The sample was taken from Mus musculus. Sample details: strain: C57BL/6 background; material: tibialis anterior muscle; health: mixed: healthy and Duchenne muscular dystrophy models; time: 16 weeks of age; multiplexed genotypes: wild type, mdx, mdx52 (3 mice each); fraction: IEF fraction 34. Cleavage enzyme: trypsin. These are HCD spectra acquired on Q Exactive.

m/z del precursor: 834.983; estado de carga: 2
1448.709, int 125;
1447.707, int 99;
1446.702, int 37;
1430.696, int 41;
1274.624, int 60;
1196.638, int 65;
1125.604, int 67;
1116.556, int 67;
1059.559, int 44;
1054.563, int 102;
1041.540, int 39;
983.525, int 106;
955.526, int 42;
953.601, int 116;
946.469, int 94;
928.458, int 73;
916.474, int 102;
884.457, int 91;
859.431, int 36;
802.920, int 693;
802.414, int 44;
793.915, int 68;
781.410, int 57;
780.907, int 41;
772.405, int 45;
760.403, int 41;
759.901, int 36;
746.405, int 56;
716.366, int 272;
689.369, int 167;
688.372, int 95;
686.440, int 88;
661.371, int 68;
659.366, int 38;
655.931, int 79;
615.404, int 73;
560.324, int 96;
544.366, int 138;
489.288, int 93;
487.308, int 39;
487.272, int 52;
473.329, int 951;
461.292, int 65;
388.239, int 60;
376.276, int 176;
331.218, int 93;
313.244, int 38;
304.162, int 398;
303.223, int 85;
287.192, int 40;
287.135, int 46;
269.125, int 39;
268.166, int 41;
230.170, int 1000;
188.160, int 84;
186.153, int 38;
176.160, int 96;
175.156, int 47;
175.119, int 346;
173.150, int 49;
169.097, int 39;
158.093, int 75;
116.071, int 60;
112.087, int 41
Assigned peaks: 376.276 = y1, 473.329 = y2, 544.366 = y3, 615.404 = y4, 686.440 = y5, 953.601 = y8, 716.366 = b3, 884.457 = b5, 983.525 = b6, 1054.563 = b7, 1125.604 = b8, 1196.638 = b9, 331.218 = a1, 688.372 = a3, 955.526 = a6, 268.166 = int. PAV, 230.170 = whole tag
Proposed peptide: (+229.16)-EEK(+100.02)PAVAAAPK(+229.16)
Confidence: 90%
Calculated mass: 1667.9500 Da
Share of listed intensity explained: 46%
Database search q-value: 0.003
Observed mass: 1667.951 Da
Order taken from the database: E1-K3, P4-A5